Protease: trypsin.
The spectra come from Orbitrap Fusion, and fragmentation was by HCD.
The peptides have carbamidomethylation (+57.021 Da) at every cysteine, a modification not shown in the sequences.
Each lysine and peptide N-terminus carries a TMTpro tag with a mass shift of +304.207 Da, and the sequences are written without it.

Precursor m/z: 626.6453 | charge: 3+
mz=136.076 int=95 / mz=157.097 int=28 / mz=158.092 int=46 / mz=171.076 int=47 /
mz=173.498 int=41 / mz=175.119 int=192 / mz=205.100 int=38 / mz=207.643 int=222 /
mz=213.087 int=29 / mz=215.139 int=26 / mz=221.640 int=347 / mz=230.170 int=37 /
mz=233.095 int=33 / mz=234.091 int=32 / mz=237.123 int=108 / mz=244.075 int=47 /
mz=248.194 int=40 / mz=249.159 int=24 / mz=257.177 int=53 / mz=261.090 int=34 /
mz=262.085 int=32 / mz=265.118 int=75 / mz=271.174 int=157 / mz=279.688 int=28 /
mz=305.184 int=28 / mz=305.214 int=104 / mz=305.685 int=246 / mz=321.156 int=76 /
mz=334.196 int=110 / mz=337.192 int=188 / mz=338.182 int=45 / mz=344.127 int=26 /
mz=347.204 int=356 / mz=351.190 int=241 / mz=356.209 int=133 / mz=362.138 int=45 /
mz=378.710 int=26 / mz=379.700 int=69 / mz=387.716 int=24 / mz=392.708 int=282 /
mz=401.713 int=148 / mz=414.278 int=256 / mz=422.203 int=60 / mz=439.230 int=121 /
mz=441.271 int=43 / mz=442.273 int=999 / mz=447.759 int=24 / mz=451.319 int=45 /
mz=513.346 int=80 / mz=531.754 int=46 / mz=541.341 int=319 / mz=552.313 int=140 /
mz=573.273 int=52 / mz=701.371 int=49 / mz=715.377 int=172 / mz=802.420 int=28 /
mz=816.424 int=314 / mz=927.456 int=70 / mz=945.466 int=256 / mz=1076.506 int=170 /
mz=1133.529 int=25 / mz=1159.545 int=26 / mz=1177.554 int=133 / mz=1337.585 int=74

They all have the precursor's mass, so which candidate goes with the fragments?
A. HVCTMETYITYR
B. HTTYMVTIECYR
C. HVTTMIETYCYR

A
b and y ion matches: 19 for A, 4 for B and 7 for C.

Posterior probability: 99%
Fragment assignments: {"b1": 442.273, "b1^2": 221.640, "b2": 541.341, "y6": 816.424, "b4-18^2": 392.708, "a1": 414.278, "y7": 945.466, "b3^2": 351.190, "y1": 175.119, "y5": 715.377, "y8": 1076.506, "b2^2": 271.174, "b4^2": 401.713, "y4": 552.313, "y9": 1177.554, "y3": 439.230, "int. TY-28": 237.123, "cleaved tag": 305.214, "immonium Y": 136.076, "a2": 513.346, "y2-17": 321.156, "int. TY": 265.118, "y10": 1337.585, "y7-18": 927.456, "y3-17": 422.203, "b7-18^2": 573.273, "b3": 701.371, "int. CT-18": 244.075, "b6^2": 531.754, "y1-17": 158.092, "int. TME": 362.138, "y2": 338.182, "int. TM-28": 205.100, "int. ME": 261.090, "int. TM": 233.095, "int. CT": 262.085, "int. CT-28": 234.091, "b4": 802.420, "int. IT": 215.139, "int. TME-18": 344.127, "y9-18": 1159.545}